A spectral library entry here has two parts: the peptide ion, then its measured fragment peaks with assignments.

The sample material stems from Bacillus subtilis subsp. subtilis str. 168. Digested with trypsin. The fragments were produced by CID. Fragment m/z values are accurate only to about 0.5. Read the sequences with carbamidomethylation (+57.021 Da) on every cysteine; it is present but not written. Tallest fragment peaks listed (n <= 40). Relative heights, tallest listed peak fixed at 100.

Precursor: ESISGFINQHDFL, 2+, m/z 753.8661
399.3 / 14 = b4-H2O
456.1 / 13
531.3 / 15 = y4
589.4 / 26 = y10²⁺
603.3 / 47 = b6-H2O
614.1 / 18
622.6 / 14
623.5 / 15
632.3 / 13
642.2 / 19
646.2 / 20 = y11²⁺
649.4 / 17
659.3 / 12 = y5
663.4 / 13
665.1 / 27
666.0 / 14
674.5 / 39
679.5 / 26
682.1 / 13
688.4 / 54 = b12²⁺
716.3 / 58 = b7-H2O
717.4 / 18 = b7-H2O 13C
727.5 / 16
736.2 / 56
738.6 / 15
744.8 / 33 = precursor-H2O²⁺
745.5 / 25
773.4 / 100 = y6
774.4 / 23 = y6 13C
840.6 / 39
886.4 / 58 = y7
887.5 / 15 = y7 13C
913.6 / 14
1016.9 / 24
1017.7 / 17
1033.7 / 21
1090.6 / 45 = y9
1091.6 / 21 = y9 13C
1177.6 / 53 = y10
1178.7 / 25 = y10 13C
Confidence: 99%

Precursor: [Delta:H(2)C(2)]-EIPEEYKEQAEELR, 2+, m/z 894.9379
356.0 / 6
519.2 / 5
587.4 / 6
605.5 / 4
660.9 / 6
686.5 / 19
701.5 / 6
703.5 / 6 = y11-H2O²⁺
704.5 / 14
745.5 / 8 = y6
747.4 / 23
748.5 / 5
761.1 / 86 = y12²⁺
765.2 / 6
774.1 / 100
781.4 / 5
787.5 / 12 = b6
805.4 / 6
817.5 / 7 = y13²⁺
832.3 / 4
849.5 / 4
850.5 / 18
851.5 / 7
859.5 / 5
862.7 / 9
874.5 / 21 = y7
875.6 / 5 = y7 13C
876.5 / 25
877.5 / 21
878.5 / 4
886.1 / 24 = precursor-H2O²⁺
1002.7 / 5 = y8
1028.7 / 7
1029.7 / 4
1165.7 / 8 = y9
1191.8 / 7
1294.8 / 6 = y10
1520.8 / 16 = y12
1521.9 / 5 = y12 13C
1546.9 / 4
Confidence: 85%

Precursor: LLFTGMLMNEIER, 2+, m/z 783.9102
304.1 / 8 = y2
417.3 / 12 = y3
532.4 / 9 = b5
546.4 / 17 = y4
550.3 / 9
587.5 / 8
645.5 / 19 = b6-H2O
653.4 / 8
660.4 / 83 = y5
661.8 / 24
662.5 / 9
663.4 / 30 = b6
670.9 / 100 = y11²⁺
696.1 / 12
718.4 / 8 = y12-H2O²⁺
727.4 / 13 = y12²⁺
748.4 / 16
758.5 / 43 = b7-H2O
761.7 / 9
765.7 / 28
766.5 / 25
767.5 / 8
771.6 / 9
774.9 / 68 = precursor-H2O²⁺
775.6 / 9
791.4 / 70 = y6
889.6 / 17 = b8-H2O
893.9 / 11
904.5 / 81 = y7
905.7 / 14 = y7 13C
907.6 / 36 = b8
936.5 / 10
986.9 / 8
1035.6 / 36 = y8
1092.6 / 72 = y9
1150.7 / 10 = b10
1193.7 / 68 = y10
1263.7 / 14 = b11
1340.7 / 36 = y11
1392.8 / 12 = b12
Confidence: 90%